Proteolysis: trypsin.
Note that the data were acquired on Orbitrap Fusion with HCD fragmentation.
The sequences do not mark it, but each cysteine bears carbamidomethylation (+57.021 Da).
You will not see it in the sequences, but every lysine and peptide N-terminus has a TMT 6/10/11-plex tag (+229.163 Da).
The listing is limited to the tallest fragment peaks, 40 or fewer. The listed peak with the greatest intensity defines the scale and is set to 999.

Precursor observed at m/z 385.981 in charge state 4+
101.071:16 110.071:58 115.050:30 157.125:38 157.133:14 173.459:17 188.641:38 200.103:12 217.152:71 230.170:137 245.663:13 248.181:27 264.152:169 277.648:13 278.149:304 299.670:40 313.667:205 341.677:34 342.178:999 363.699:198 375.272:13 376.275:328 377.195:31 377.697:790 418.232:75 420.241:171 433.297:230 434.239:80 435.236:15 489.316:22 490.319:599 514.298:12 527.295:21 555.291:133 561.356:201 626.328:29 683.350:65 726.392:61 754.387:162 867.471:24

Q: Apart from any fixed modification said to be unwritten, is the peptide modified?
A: No, none.

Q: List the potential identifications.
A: MGHAGAIIAGGK
ID confidence: 99%

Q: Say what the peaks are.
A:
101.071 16 ?
110.071 58 Imm-H
115.050 30 GG internal
157.125 38 ?
157.133 14 ?
173.459 17 ?
188.641 38 y1++
200.103 12 AGA internal
217.152 71 y2++
230.170 137 whole tag
245.663 13 y3++
248.181 27 ?
264.152 169 ?
277.648 13 ?
278.149 304 b3++
299.670 40 ?
313.667 205 b4++
341.677 34 ?
342.178 999 b5++
363.699 198 ?
375.272 13 ?
376.275 328 y1
377.195 31 ?
377.697 790 b6++
418.232 75 b2
420.241 171 ?
433.297 230 y2
434.239 80 b7++
435.236 15 ?
489.316 22 ?
490.319 599 y3
514.298 12 ?
527.295 21 a3
555.291 133 b3
561.356 201 y4
626.328 29 b4
683.350 65 b5
726.392 61 a6
754.387 162 b6
867.471 24 b7